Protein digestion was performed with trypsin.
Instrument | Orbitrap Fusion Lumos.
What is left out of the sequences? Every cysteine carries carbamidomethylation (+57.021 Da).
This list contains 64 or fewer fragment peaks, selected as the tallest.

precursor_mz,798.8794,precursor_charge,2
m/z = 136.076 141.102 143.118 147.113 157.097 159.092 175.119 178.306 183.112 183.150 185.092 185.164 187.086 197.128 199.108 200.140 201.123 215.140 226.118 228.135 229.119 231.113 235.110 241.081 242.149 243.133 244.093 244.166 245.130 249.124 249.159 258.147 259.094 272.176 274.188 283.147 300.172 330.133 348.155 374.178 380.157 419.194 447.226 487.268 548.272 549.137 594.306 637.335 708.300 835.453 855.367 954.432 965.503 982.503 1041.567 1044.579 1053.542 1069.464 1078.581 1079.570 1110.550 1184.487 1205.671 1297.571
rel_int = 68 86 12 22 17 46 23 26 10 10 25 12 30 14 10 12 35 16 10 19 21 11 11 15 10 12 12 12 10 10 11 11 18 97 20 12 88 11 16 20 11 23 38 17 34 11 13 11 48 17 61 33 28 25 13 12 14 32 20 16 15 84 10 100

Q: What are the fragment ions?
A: y1 +K (147.11) | y4 +GNE (447.23) | y5 +T (548.27) | y6 +C (708.30) | y7 +F (855.37) | y8 +V (954.43) | y9 +D (1069.46) | y10 +D (1184.49) | y11 +L (1297.57) | b2 +LW (300.17) | y2-18 (258.15) | a2 (272.18) | int. LD-28 (201.12) | int. LD (229.12) | int. NE (244.09) | int. DDV (330.13) | imm. W (159.09)

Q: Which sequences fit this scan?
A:
1) LWLDDVFCTGNEK (prob. 0.90)

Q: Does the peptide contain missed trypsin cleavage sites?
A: Zero missed sites.